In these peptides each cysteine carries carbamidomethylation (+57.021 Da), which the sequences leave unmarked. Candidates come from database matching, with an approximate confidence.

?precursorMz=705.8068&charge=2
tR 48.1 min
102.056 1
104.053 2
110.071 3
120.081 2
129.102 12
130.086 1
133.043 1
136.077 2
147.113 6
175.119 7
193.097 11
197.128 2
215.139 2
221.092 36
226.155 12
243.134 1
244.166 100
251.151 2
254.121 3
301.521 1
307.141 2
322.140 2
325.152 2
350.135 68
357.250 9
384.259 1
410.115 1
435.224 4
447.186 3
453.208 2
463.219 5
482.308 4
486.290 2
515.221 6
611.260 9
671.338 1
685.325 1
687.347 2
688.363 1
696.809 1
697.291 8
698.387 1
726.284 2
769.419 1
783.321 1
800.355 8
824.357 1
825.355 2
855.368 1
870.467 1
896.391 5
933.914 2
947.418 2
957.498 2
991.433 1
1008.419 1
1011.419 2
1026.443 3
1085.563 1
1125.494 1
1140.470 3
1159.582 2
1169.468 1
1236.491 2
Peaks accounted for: y4 611.26; b7 800.36; precursor-NH3(2+) 697.29; y1 175.12; b4 515.22; y7 896.39; b2-NH3 254.12; y9 1140.47; y8 1011.42; y5 726.28; y6 825.36; immonium F 120.08; b10 1236.49; b8 947.42; immonium E 102.06; b7-NH3 783.32; b6 685.33; immonium C(cam) 133.04
First choice: NREDAVDFCER
Certainty: 99%
Other possibilities: -
Monoisotopic mass: 1409.5994 Da
Explained intensity: 16%
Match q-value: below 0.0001
Protein match: NADH dehydrogenase [ubiquinone] iron-sulfur protein 4, mitochondrial (DPMN_113720, A0A9D4KIR6)
Location: 124-134
Observed mass: 1409.599 Da
Residues whose order the peaks leave open: N1-R2, C9-E10

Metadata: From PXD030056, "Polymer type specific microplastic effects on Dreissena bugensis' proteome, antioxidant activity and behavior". Sample: Dreissena rostriformis bugensis. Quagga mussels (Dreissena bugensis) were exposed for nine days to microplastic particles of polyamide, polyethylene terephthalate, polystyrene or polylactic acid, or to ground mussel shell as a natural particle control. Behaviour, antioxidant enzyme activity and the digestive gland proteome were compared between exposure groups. The sample: material: digestive gland. Peptides were generated by digestion with trypsin. The measurements were made on Q Exactive HF-X.